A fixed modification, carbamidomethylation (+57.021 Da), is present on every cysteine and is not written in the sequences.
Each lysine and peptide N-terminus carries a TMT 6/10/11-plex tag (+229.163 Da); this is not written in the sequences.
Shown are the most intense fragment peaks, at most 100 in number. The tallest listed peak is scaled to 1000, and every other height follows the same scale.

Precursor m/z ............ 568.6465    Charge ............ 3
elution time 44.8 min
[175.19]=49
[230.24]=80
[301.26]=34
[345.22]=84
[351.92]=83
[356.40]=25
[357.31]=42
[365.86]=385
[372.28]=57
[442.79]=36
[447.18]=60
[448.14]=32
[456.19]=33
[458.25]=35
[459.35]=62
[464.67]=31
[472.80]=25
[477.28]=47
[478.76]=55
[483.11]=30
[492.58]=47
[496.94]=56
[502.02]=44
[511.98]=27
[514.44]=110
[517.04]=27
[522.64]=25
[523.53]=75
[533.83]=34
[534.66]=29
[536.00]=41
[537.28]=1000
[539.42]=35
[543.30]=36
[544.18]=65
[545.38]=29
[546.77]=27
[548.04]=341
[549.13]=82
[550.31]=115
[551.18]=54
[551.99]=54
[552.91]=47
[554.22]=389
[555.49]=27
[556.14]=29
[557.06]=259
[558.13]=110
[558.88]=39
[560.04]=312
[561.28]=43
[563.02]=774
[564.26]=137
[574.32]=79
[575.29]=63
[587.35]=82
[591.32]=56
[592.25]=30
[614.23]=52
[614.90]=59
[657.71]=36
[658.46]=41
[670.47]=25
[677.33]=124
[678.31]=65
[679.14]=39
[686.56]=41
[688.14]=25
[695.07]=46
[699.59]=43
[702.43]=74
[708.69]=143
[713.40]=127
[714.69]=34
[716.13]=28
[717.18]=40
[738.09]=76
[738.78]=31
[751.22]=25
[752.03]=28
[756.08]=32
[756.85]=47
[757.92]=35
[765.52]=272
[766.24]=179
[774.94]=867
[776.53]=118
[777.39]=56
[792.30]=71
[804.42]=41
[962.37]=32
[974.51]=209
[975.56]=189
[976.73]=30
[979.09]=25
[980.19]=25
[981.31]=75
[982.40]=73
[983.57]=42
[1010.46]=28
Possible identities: {"AASDRPTVISSTNR": "99%"}
Modifications: only the fixed ones
Error: +0.7 ppm
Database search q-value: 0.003
Protein match: DNA damage-binding protein 1 (PAPYR_6140, A0ABQ8UL21)
Residues: 700-713
Protein's organism: Paratrimastix pyriformis
Precursor neutral mass: 1702.918 Da
Specificity: one end was not made by the enzyme
Residues the ladder does not order: A2-D4, P6-T7, I9-S10, S11-T12
Explained peaks: y1 +R 175.19; y4 +STN 477.28; y6 +IS 677.33; y7 +V 776.53; y9 +PT 974.51; b1 +A 301.26; b4 +ASD 574.32; b5 2+ +R 365.86; b8 2+ +PTV 514.44; b12 2+ 708.69; b13 2+ +N 765.52; b5-NH3 713.40; parent-H2O 3+ 563.02; y6 13C 678.31; y7 13C 777.39

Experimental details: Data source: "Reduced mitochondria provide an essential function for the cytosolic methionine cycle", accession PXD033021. The sample was obtained from Paratrimastix pyriformis. Recorded for this sample: material: cells; tmt channels: differential centrifugation subcellular fractions (LOPIT). The proteins had been digested by trypsin. The fragmentation method was CID, and the measurements were made on Orbitrap Fusion. Fragment tolerance: 0.5 m/z.